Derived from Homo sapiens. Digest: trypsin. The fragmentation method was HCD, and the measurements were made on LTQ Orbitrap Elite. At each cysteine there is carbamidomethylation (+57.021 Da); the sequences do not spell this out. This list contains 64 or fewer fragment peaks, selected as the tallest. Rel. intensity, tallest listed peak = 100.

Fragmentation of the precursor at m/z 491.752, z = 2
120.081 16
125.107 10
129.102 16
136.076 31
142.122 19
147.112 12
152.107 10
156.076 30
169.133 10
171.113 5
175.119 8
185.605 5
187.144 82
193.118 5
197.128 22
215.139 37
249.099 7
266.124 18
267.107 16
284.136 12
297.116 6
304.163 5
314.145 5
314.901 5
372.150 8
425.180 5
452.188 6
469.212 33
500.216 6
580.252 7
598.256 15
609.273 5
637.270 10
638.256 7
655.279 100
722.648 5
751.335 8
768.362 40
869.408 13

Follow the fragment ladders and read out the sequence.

For the precursor at m/z 491.752 in charge state 2+, the neutral mass is 981.489 Da.

y-ion ladder, read starting at the C-terminus, from H2O plus a proton (19.018):
y1 156.076: +137.058 = H
y2 284.136: +128.060 = Q
y4 469.212: +185.076 = a mass that would fit A + N, or G + Q
y5 598.256: +129.044 = E
y6 655.279: +57.023 = G
y7 768.362: +113.083 = L/I
y8 869.408: +101.046 = T
From: last y ion; to: whole peptide (MH+); difference: 113.09 = L/I

So far the sequence reads LTLGE[185.076 Da]QH, with masses in place of the unread parts. Any L could be I.

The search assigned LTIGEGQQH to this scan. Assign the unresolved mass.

185.076: GQ, 185.080 by calculation
Its calculated mass is 981.488 Da, and the precursor gives 981.489.

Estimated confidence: 0.99
Explained peaks:
- y1, 156.08
- int. IG, 171.11
- a2, 187.14
- b2-H2O, 197.13
- b2, 215.14
- y2-H2O, 266.12
- y2-NH3, 267.11
- y2, 284.14
- int. GQQ, 314.15
- int. GEGQ, 372.15
- y4-NH3, 452.19
- y4, 469.21
- y5-H2O, 580.25
- y5, 598.26
- y6-H2O, 637.27
- y6-NH3, 638.26
- y6, 655.28
- y7-NH3, 751.34
- y7, 768.36
- y8, 869.41